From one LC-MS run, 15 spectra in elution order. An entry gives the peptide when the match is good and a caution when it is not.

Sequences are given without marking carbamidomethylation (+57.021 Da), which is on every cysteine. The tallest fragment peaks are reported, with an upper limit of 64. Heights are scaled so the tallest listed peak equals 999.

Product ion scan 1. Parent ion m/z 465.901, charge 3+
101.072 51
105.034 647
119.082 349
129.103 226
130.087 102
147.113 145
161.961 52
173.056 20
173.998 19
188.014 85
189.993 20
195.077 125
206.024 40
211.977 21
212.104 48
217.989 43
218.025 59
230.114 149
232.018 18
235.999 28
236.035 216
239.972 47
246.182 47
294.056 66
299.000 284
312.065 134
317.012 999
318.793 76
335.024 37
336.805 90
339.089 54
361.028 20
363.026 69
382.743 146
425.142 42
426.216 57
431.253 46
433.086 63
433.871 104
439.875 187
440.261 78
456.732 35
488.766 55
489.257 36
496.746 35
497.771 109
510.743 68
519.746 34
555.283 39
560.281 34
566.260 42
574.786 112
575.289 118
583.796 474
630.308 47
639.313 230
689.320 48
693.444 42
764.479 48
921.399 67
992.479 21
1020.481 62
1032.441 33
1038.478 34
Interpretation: TQGDDDAYRKVK
Chance of being right: 99%
Order not shown by the fragments: T1-Q2, Y8-K10
Interpreted peaks:
| m/z | ion |
|---|---|
| 583.796 | y10++ |
| 639.313 | y11-NH3++ |
| 129.103 | y1-H2O |
| 230.114 | b2 |
| 382.743 | y6++ |
| 147.113 | y1 |
| 575.289 | y10-H2O++ M+1 |
| 574.786 | y10-H2O++ |
| 497.771 | y8++ |
| 130.087 | y1-NH3 |
| 440.261 | y7++ |
| 488.766 | y8-H2O++ |
| 101.072 | imm(Q) |
| 212.104 | b2-H2O |
| 764.479 | y6 |
| 246.182 | y2 |
| 431.253 | y7-H2O++ |
| 693.444 | y5 |
| 555.283 | y9++ |
| 489.257 | y8-NH3++ |

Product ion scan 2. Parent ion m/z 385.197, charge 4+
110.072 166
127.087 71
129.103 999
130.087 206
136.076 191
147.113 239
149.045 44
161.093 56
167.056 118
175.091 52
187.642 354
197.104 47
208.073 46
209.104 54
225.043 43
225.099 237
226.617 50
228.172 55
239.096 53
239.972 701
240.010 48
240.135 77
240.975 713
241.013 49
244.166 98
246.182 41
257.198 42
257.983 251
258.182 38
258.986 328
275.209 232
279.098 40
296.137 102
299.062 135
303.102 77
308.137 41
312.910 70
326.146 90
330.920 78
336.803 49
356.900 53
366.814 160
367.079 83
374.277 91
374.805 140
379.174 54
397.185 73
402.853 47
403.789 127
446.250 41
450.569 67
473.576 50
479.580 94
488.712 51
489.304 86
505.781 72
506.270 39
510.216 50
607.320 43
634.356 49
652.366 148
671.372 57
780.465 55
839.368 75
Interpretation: TSHAMTEKYDVKK
Chance of being right: 99%
Order not shown by the fragments: T6-E7
Interpreted peaks:
| m/z | ion |
|---|---|
| 129.103 | y1-H2O |
| 187.642 | y3++ |
| 147.113 | y1 |
| 275.209 | y2 |
| 130.087 | y1-NH3 |
| 136.076 | imm(Y) |
| 110.072 | imm(H) |
| 652.366 | y5 |
| 296.137 | int SHA |
| 479.580 | y12+++ |
| 374.277 | y3 |
| 326.146 | b3 |
| 489.304 | y4 |
| 397.185 | b4 |
| 505.781 | y8++ |
| 450.569 | y11+++ |
| 161.093 | a2 |
| 780.465 | y6 |
| 379.174 | b4-H2O |
| 510.216 | b5-H2O |
| 634.356 | y5-H2O |
| 257.198 | y2-H2O |
| 308.137 | b3-H2O |
| 446.250 | y7-H2O++ |
| 258.182 | y2-NH3 |

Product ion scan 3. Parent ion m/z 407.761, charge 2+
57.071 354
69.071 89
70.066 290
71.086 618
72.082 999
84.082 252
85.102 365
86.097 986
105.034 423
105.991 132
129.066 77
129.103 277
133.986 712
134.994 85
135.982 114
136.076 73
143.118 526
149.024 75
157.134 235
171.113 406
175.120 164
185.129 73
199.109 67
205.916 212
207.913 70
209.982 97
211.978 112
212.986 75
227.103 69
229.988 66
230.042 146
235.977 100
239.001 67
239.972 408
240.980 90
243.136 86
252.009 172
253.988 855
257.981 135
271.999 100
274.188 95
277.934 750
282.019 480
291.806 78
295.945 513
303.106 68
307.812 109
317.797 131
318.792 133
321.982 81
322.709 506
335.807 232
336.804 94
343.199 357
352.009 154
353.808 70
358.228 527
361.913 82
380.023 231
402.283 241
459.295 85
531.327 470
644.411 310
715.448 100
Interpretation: VAIEKVR
Chance of being right: 99%
Order not shown by the fragments: none
Interpreted peaks:
| m/z | ion |
|---|---|
| 72.082 | imm(V) |
| 86.097 | imm(L/I) |
| 358.228 | y6++ |
| 143.118 | a2 |
| 322.709 | y5++ |
| 531.327 | y4 |
| 171.113 | b2 |
| 644.411 | y5 |
| 84.082 | imm(K-NH3) |
| 402.283 | y3 |
| 175.120 | y1 |
| 715.448 | y6 |
| 274.188 | y2 |

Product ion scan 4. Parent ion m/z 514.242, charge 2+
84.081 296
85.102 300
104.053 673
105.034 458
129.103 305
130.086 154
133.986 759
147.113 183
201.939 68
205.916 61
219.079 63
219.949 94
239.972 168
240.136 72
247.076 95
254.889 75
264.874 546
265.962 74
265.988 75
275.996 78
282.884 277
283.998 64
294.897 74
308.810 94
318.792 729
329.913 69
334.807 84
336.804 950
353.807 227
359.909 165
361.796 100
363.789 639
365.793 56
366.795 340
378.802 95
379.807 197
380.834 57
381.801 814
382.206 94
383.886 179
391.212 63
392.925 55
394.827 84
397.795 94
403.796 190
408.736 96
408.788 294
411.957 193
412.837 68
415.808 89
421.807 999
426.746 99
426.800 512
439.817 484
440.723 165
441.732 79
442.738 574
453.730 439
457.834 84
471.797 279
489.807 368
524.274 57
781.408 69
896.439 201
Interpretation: MDEKETFK
Chance of being right: 90%
Order not shown by the fragments: E3-K4, E5-F7
Interpreted peaks:
| m/z | ion |
|---|---|
| 104.053 | imm(M) |
| 129.103 | y1-H2O |
| 84.081 | imm(K-NH3) |
| 896.439 | y7 |
| 147.113 | y1 |
| 130.086 | y1-NH3 |
| 247.076 | b2 |
| 382.206 | y6-H2O++ |
| 781.408 | y6 |
| 219.079 | a2 |
| 391.212 | y6++ |
| 524.274 | y4 |

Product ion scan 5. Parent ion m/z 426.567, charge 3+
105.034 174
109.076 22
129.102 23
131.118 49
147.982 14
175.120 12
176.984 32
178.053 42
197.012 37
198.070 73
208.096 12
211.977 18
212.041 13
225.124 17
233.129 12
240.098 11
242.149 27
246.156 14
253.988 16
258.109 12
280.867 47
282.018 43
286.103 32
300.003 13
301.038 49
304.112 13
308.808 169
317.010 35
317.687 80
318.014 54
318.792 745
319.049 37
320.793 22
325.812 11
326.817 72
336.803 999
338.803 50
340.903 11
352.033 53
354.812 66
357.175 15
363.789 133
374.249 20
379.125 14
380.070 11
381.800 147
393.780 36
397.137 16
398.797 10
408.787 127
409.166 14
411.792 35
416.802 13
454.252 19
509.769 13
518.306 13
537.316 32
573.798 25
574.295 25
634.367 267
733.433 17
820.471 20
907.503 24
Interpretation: LQESSVPYKAR
Chance of being right: 90%
Order not shown by the fragments: L1-Q2
Interpreted peaks:
| m/z | ion |
|---|---|
| 634.367 | y5 |
| 317.687 | y5++ |
| 537.316 | y4 |
| 242.149 | b2 |
| 574.295 | y10-NH3++ |
| 573.798 | y10-H2O++ |
| 907.503 | y8 |
| 820.471 | y7 |
| 374.249 | y3 |
| 454.252 | y8++ |
| 225.124 | b2-NH3 |
| 733.433 | y6 |
| 246.156 | y2 |
| 509.769 | y9-H2O++ |
| 175.120 | y1 |

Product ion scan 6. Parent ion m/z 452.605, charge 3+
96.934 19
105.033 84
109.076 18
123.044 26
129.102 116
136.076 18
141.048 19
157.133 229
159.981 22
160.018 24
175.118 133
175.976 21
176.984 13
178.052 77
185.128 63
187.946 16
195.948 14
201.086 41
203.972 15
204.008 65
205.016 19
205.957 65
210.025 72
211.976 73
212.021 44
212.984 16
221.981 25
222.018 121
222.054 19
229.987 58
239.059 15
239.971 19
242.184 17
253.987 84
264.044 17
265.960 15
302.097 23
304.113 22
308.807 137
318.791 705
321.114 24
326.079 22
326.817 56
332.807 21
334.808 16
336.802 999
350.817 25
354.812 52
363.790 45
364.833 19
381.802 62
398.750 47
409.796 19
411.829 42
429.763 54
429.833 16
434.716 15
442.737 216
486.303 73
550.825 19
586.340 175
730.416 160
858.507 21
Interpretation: ALAELKGQEIKR
Chance of being right: 99%
Species: Trypanosoma cruzi; Order not shown by the fragments: A1-L2, G7-K11
Interpreted peaks:
| m/z | ion |
|---|---|
| 157.133 | a2 |
| 586.340 | y10++ |
| 730.416 | y6 |
| 175.118 | y1 |
| 486.303 | y8++ |
| 185.128 | b2 |
| 429.763 | y7++ |
| 858.507 | y7 |
| 550.825 | y9++ |

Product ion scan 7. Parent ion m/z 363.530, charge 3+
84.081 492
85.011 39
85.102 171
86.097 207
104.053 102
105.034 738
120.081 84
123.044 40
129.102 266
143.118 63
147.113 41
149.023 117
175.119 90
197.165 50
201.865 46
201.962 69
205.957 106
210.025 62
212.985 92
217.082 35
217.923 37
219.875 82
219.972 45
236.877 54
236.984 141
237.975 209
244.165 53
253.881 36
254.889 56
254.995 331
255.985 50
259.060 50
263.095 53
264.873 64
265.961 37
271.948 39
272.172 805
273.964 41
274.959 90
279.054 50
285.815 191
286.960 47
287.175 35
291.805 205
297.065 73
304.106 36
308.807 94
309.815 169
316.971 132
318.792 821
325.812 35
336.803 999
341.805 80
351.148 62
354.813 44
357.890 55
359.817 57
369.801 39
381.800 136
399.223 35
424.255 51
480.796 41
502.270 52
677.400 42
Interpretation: MKIEVTDPR
Chance of being right: 90%
Species: Trypanosoma cruzi; Order not shown by the fragments: M1-E4, V5-D7
Interpreted peaks:
| m/z | ion |
|---|---|
| 272.172 | y2 |
| 84.081 | imm(K-NH3) |
| 86.097 | imm(L/I) |
| 104.053 | imm(M) |
| 175.119 | y1 |
| 502.270 | b4 |

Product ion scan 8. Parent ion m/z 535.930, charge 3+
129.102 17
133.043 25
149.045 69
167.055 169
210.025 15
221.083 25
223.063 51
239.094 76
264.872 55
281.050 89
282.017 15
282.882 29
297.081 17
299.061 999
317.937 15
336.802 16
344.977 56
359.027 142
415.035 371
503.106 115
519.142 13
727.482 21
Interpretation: TDCPTCGSPLTLKR
Chance of being right: 60%
Interpreted peaks:
| m/z | ion |
|---|---|
| 133.043 | imm(C(cam)) |
| 727.482 | y6 |

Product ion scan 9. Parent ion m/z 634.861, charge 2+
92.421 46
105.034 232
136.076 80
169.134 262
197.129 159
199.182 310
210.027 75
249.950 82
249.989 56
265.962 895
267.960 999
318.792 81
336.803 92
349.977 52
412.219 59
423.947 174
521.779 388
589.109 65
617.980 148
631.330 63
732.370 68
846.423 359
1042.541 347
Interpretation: LIPVNTGYHVR
Chance of being right: 90%
Order not shown by the fragments: P3-V4, G7-R11
Interpreted peaks:
| m/z | ion |
|---|---|
| 521.779 | y9++ |
| 846.423 | y7 |
| 1042.541 | y9 |
| 199.182 | a2 |
| 136.076 | imm(Y) |
| 732.370 | y6 |
| 631.330 | y5 |
| 412.219 | int PVNT |

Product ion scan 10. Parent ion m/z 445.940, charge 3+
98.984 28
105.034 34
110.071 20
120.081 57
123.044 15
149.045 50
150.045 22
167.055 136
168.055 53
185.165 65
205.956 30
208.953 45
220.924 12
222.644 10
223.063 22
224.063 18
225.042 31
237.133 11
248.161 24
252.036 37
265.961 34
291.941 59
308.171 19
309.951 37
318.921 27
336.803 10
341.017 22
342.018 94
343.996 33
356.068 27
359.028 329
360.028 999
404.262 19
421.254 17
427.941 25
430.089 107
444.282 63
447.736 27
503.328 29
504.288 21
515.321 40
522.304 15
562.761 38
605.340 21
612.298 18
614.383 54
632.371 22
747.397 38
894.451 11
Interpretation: HVALTTVVAPVTK
Chance of being right: 90%
Order not shown by the fragments: H1-V2, T6-V7, P10-V11, T12-K13
Interpreted peaks:
| m/z | ion |
|---|---|
| 444.282 | y4 |
| 614.383 | y6 |
| 515.321 | y5 |
| 248.161 | y2 |
| 504.288 | b5-H2O |
| 605.340 | b6-H2O |
| 110.071 | imm(H) |
| 308.171 | b3 |
| 421.254 | b4 |
| 522.304 | b5 |
| 237.133 | b2 |
| 222.644 | y4++ |
Probably co-isolated: IVDDFDEVTKR, charge 3, m/z 446.23; its peaks: y3 404.262, y4 503.328, y5 632.371, y6 747.397

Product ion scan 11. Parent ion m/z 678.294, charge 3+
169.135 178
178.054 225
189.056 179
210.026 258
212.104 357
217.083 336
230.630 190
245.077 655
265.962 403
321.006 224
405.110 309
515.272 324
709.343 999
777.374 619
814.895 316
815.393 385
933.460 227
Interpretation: DECPNPVCGAGVFM[Oxidation]AQHK
Chance of being right: 85%
Order not shown by the fragments: D1-E2, P4-N5, P6-A10, G11-V12, F13-K18
Interpreted peaks:
| m/z | ion |
|---|---|
| 709.343 | y13++ |
| 245.077 | b2 |
| 777.374 | y6 |
| 815.393 | y15++ M+1 |
| 212.104 | int PN |
| 217.083 | a2 |
| 814.895 | y15++ |
| 405.110 | b3 |
| 933.460 | y8 |

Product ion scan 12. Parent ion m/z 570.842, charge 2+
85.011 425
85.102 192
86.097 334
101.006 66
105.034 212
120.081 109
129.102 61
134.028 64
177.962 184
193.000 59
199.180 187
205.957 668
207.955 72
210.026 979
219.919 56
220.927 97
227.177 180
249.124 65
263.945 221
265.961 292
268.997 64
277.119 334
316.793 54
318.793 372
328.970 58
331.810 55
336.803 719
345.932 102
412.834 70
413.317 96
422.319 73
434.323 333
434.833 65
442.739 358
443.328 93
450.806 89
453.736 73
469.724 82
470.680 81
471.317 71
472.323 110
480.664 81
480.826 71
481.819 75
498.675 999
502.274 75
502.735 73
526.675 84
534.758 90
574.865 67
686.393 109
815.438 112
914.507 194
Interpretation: LLVEALQAQR
Chance of being right: 90%
Order not shown by the fragments: A5-L6, Q7-R10
Interpreted peaks:
| m/z | ion |
|---|---|
| 86.097 | imm(L/I) |
| 914.507 | y8 |
| 199.180 | a2 |
| 227.177 | b2 |
| 815.438 | y7 |
| 686.393 | y6 |
| 502.274 | y4 |

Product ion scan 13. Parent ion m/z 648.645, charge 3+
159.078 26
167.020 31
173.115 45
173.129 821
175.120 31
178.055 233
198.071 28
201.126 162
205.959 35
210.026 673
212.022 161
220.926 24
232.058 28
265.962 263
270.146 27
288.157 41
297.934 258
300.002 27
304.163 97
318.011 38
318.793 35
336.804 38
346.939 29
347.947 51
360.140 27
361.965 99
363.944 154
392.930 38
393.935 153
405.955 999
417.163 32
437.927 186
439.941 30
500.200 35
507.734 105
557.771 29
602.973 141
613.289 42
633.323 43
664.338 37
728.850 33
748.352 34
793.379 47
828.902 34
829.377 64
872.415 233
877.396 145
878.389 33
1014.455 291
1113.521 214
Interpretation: SLSAEETIVHEDVTEER
Chance of being right: 99%
Species: Trypanosoma cruzi; Order not shown by the fragments: S1-L2, T7-I8, V13-E15
Interpreted peaks:
| m/z | ion |
|---|---|
| 173.129 | a2 |
| 1014.455 | y8 |
| 872.415 | y15++ |
| 1113.521 | y9 |
| 201.126 | b2 |
| 877.396 | y7 |
| 507.734 | y8++ |
| 304.163 | y2 |
| 793.379 | y13++ |
| 633.323 | y5 |
| 288.157 | b3 |
| 664.338 | y11++ |
| 748.352 | y6 |
| 828.902 | y14++ |
| 728.850 | y12++ |
| 417.163 | int SAEE |
| 175.120 | y1 |
| 270.146 | b3-H2O |
| 360.140 | int EET |

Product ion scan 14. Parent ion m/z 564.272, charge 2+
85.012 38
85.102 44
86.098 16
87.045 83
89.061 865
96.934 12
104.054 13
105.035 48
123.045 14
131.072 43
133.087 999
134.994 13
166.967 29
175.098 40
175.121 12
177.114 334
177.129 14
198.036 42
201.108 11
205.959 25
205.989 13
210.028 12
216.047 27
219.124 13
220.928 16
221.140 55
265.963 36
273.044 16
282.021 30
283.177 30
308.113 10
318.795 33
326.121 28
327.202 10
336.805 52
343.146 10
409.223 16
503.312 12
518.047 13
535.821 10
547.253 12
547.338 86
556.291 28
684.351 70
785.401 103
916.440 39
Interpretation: NPMTGAFFSR
Chance of being right: 90%
Species: Trypanosoma cruzi; Order not shown by the fragments: N1-P2, G5-A6, F8-S9
Interpreted peaks:
| m/z | ion |
|---|---|
| 785.401 | y7 |
| 684.351 | y6 |
| 916.440 | y8 |
| 326.121 | b3-NH3 |
| 556.291 | y4 |
| 409.223 | y3 |
| 104.054 | imm(M) |
| 175.121 | y1 |
| 343.146 | b3 |

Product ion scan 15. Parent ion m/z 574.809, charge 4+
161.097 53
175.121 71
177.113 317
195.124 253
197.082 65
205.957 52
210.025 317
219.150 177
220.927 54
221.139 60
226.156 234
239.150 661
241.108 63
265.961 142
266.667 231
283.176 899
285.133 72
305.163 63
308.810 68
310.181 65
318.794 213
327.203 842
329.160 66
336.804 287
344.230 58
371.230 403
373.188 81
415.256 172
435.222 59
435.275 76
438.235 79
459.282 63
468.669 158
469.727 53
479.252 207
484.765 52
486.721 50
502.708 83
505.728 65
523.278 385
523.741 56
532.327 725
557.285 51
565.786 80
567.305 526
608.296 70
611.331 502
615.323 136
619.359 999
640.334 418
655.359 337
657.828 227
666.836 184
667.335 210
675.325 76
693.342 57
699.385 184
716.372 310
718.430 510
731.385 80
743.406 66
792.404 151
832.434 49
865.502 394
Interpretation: TTPKPDPHANSSVVFVSPIFR
Chance of being right: 90%
Order not shown by the fragments: T1-D6, P7-V13, I19-F20
Interpreted peaks:
| m/z | ion |
|---|---|
| 619.359 | y5 |
| 327.203 | int TPK |
| 532.327 | y4 |
| 718.430 | y6 |
| 640.334 | b6 |
| 865.502 | y7 |
| 716.372 | b14++ |
| 266.667 | y4++ |
| 657.828 | b13-H2O++ |
| 667.335 | b13++ M+1 |
| 666.836 | b13++ |
| 438.235 | int PKPD |
| 435.275 | y3 |
| 175.121 | y1 |
| 608.296 | b12-H2O++ |
| 310.181 | y5++ |
| 305.163 | y2-NH3 |

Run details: Organisms in this study: Leishmania tarentolae and Trypanosoma cruzi strain CL Brener. Proteins precipitated with ammonium acetate in methanol, trypsin digested, analysed by nanoLC-MS/MS on a Q Exactive Plus with EASY-nLC 1000. Protein cleavage by trypsin.